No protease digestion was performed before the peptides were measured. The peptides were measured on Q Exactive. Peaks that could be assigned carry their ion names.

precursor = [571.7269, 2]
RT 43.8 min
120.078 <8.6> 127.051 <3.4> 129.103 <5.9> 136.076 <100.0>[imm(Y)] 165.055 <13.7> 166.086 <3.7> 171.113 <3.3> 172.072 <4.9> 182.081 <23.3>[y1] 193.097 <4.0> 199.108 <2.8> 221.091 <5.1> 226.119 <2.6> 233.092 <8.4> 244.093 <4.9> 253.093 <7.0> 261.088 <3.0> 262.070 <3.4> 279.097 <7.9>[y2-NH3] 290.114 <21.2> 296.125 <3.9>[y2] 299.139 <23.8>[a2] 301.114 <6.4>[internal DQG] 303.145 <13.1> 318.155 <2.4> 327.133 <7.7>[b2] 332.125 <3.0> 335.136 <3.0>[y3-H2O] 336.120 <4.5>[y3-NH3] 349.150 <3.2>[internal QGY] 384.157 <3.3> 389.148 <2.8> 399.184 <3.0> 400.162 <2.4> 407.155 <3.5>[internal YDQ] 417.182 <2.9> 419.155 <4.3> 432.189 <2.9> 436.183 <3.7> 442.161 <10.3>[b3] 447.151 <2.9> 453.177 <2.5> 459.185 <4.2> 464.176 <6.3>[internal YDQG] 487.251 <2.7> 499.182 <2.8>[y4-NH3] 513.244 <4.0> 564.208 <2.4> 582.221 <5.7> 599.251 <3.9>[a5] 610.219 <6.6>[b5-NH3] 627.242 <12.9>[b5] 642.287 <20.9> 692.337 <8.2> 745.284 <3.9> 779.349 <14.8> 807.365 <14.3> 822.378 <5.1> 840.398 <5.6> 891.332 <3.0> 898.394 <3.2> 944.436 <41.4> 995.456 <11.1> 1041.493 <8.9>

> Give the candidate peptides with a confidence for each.
YYDQGYGNY
Conf.: 0.99
Other contenders: -